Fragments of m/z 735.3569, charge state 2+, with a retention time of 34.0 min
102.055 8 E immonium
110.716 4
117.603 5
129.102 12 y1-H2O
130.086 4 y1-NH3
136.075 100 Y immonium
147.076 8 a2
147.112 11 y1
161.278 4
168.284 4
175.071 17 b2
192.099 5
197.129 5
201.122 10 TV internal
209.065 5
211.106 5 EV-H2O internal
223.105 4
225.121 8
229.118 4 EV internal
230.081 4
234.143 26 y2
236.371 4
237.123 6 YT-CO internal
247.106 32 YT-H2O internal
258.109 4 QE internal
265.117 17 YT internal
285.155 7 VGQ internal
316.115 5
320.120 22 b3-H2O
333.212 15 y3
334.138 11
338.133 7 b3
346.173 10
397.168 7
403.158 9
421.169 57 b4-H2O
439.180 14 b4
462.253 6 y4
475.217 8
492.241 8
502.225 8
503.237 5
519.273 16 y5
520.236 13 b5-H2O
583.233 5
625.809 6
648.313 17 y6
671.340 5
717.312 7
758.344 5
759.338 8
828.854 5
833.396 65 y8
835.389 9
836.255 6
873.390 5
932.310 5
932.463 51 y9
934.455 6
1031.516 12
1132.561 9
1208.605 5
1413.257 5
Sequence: SSYTVVGQEGEVSK (prob. 0.99)
Calculated monoisotopic mass: 1468.7046 Da
Precursor mass error: -3.6 ppm
From protein: site-specific DNA-methyltransferase (adenine-specific) (NITMOv2_1889, A0A0K2GBR2)
Position in protein: 268-281
Species: Nitrospira moscoviensis

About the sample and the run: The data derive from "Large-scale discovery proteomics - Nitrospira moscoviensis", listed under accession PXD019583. Derived from Nitrospira moscoviensis. Experimental condition: run type: fraction series; strain: M-1; genome: NZ_CP011801.1; material: cells; medium: NOB mineral salts medium with nitrite; setting: membrane bioreactor, steady state; extract: soluble protein fraction, high pH reversed-phase fractionated; fraction: high pH fraction 2. Digestion protease: trypsin. The spectra were recorded on Q Exactive.